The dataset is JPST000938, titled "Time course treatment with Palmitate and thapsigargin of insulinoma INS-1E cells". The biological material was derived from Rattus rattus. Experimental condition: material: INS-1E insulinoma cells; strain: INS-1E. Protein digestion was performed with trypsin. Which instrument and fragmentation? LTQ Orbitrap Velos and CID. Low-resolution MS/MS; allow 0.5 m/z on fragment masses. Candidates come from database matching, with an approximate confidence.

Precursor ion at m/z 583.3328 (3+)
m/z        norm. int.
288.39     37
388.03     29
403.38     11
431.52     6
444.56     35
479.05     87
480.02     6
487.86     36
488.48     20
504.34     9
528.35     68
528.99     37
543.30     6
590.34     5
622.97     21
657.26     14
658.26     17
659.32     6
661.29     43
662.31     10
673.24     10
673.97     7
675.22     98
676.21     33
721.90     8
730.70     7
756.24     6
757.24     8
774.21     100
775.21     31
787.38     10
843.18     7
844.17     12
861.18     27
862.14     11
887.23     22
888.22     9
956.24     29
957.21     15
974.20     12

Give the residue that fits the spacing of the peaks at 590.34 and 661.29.
The gap comes to 70.95. The residue that fits is alanine (A), residue mass 71.04.

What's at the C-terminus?
It is arginine (R).

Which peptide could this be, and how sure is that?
{"[iTRAQ8plex]-LGDAILSVNGTDLR": "99%"}

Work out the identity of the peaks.
431.52 [y8(2+)], 487.86 [b7(2+) or y9(2+)], 528.35 [b8-H2O(2+)], 590.34 [b3], 622.97 [b10(2+)], 661.29 [b4], 662.31 [b4+i], 673.24 [b11(2+)], 675.22 [y6], 676.21 [y6+i], 721.90 [b12-H2O(2+)], 730.70 [b12(2+)], 757.24 [y7-NH3 or b5-NH3], 774.21 [y7 or b5], 787.38 [b13(2+)], 843.18 [y8-H2O], 844.17 [y8-NH3], 861.18 [y8], 862.14 [y8+i], 887.23 [b6], 888.22 [b6+i], 974.20 [y9 or b7]

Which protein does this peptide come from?
Beta-2-syntrophin (Sntb2, D3ZMX6, Rattus norvegicus), residues 184 to 197 (shared; other genes: 1).

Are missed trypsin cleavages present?
No missed cleavages.

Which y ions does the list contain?
y6 and y8.

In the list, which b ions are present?
b3, b4, b6, b10, b11, b12 and b13.